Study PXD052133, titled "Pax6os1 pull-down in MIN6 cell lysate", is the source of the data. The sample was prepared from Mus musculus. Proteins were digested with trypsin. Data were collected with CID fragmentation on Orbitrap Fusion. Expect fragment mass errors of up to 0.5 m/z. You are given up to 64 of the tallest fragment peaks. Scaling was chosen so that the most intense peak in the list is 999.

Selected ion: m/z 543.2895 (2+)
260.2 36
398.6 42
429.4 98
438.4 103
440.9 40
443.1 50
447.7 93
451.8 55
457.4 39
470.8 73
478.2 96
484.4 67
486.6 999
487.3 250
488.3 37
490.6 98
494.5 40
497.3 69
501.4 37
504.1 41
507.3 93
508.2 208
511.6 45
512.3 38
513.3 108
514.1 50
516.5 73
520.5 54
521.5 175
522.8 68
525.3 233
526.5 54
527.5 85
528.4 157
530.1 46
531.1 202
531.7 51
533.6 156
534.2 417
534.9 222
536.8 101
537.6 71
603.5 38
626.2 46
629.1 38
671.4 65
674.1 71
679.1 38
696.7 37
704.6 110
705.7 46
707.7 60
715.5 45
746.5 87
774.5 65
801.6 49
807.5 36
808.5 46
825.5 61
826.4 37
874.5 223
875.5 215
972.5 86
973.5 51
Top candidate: IPTGQEYAAK(+8)
Reliability: 0.98
Mods: a heavy SILAC label on K10
Calculated mass: 1084.5644 Da
Mass error: +0.0 ppm
Explained intensity: 30%
Backbone bonds with an ion: 5 of 9
Species: Mus musculus
Precursor neutral mass: 1084.564 Da
Labelled peaks: 429.4: y8-H2O(2+) | 438.4: y8(2+) | 443.1: y4-NH3 | 486.6: y9(2+) | 497.3: b5 | 534.2: prec-H2O(2+) | 626.2: b6 | 774.5: y7 | 972.5: y9 | 973.5: y9 13C